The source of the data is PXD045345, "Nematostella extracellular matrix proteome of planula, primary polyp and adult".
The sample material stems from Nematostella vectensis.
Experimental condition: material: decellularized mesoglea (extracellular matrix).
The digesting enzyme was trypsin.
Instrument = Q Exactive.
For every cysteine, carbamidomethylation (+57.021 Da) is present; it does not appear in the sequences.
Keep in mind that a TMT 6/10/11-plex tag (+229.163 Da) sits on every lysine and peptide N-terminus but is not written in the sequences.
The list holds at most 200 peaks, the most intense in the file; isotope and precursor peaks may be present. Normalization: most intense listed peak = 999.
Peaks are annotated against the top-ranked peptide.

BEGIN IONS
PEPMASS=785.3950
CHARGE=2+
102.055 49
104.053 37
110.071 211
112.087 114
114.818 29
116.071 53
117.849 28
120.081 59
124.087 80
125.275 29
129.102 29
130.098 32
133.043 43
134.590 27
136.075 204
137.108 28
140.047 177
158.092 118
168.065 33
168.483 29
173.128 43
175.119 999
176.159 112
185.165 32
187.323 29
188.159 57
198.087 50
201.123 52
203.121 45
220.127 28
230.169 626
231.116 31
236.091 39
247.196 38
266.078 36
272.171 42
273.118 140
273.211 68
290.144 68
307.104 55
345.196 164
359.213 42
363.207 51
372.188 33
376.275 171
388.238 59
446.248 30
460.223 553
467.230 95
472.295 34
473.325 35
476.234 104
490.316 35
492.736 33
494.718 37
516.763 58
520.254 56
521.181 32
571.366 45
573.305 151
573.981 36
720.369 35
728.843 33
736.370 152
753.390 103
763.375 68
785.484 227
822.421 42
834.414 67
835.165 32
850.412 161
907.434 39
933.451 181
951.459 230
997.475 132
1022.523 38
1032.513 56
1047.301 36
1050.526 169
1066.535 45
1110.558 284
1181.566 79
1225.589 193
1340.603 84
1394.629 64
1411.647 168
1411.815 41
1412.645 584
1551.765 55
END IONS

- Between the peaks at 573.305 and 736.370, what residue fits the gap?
  Between the peaks lies a gap of 163.065, matching tyrosine (Y), for which the residue mass is 163.063.

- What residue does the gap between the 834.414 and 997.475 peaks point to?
  The peaks are 163.061 apart, matching tyrosine (Y) with residue mass 163.063.

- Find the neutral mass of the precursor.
  1568.775 Da, calculated as (m/z − 1.00728) × 2.

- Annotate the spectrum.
  y1 = 175.12 | y2 = 290.14 | y4 = 520.25 | y6 = 720.37 | y7 = 834.41 | y8 = 997.48 | y9 = 1110.56 | y10 = 1225.59 | b1 = 345.20 | b2 = 460.22 | b3 = 573.31 | b4 = 736.37 | b5 = 850.41 | b6 = 951.46 | b7 = 1050.53 | b8 = 1181.57 | y1-NH3 = 158.09 | y2-NH3 = 273.12 | y3-NH3 = 372.19 | b6-H2O = 933.45 | b7-H2O = 1032.51 | a5 = 822.42 | TV-CO internal = 173.13 | TV internal = 201.12 | VM-CO internal = 203.12 | VM internal = 231.12 | imm M = 104.05 | imm R-NH3 = 112.09 | imm Y = 136.08 | tag ion = 230.17

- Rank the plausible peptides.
  DDIYNTVMVDR (confidence 99%)